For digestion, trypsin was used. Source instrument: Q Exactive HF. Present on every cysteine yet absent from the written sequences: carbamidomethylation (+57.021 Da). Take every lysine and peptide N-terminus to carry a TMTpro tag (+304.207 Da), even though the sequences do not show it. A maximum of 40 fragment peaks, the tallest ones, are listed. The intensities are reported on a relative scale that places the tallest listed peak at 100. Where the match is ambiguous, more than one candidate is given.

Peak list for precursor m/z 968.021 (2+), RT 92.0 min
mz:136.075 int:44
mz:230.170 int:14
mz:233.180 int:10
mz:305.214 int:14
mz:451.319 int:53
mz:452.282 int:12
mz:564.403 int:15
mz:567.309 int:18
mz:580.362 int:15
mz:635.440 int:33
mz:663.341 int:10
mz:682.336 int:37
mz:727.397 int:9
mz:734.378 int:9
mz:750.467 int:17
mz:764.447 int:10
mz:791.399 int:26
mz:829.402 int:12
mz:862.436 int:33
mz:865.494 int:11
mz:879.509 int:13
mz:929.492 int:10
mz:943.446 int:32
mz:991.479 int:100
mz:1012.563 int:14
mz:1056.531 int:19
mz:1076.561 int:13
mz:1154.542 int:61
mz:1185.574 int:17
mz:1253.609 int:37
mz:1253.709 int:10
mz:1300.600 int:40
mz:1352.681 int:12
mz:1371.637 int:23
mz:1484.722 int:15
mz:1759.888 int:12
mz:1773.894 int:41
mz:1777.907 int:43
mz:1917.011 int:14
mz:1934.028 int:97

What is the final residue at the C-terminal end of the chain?
Lysine, written K.

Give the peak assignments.
y1	451.319
y2	564.403
y3	635.440
y4	750.467
y5	879.509
y8	1253.709
b1	452.282
b2	567.309
b3	682.336
b4	829.402
b5	943.446
b6	1056.531
b7	1185.574
b8	1300.600
b9	1371.637
b10	1484.722
whole tag	305.214

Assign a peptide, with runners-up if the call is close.
FDDFNLEDALK (prob. 0.99)

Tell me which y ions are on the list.
y1, y2, y3, y4, y5 and y8.

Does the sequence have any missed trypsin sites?
Missed sites: 0.

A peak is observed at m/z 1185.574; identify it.
That's b7 at m/z 1185.574, in other words the first 7 residues (FDDFNLE), charge 1+.

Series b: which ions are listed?
b1, b2, b3, b4, b5, b6, b7, b8, b9 and b10.